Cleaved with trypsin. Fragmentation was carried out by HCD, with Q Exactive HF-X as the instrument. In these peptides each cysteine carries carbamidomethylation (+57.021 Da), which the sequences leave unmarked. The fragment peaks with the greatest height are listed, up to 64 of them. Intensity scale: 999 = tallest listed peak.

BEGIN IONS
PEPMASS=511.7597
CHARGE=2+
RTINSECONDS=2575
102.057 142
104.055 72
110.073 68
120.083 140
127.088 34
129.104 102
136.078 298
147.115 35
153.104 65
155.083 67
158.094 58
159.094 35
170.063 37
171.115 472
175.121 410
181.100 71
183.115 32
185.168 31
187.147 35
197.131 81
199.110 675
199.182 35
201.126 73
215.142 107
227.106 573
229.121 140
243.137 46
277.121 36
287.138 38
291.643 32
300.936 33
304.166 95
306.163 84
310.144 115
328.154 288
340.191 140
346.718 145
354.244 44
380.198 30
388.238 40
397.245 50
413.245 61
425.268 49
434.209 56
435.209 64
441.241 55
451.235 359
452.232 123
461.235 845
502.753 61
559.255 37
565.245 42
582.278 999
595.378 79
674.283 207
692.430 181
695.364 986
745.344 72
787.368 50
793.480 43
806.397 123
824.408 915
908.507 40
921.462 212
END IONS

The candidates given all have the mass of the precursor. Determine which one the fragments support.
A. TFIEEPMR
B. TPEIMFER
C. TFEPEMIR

The answer is TPEIMFER, option B. Matching b and y ions: 4 for A, 12 for B and 3 for C.

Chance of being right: 99%
Matched peaks: 102.06 = E immonium, 104.06 = M immonium, 120.08 = F immonium, 158.09 = y1-NH3, 171.12 = a2, 175.12 = y1, 181.10 = b2-H2O, 199.11 = b2, 215.14 = int EI-CO, 227.11 = int PE, 243.14 = int EI, 277.12 = int FE, 287.14 = y2-NH3, 291.64 = y4++, 304.17 = y2, 310.14 = b3-H2O, 328.15 = b3, 340.19 = int PEI, 413.25 = a4, 434.21 = y3-NH3, 441.24 = b4, 451.24 = y3, 452.23 = y7-H2O++, 461.24 = y7++, 502.75 = prec-H2O++, 582.28 = y4, 695.36 = y5, 806.40 = y6-H2O, 824.41 = y6, 921.46 = y7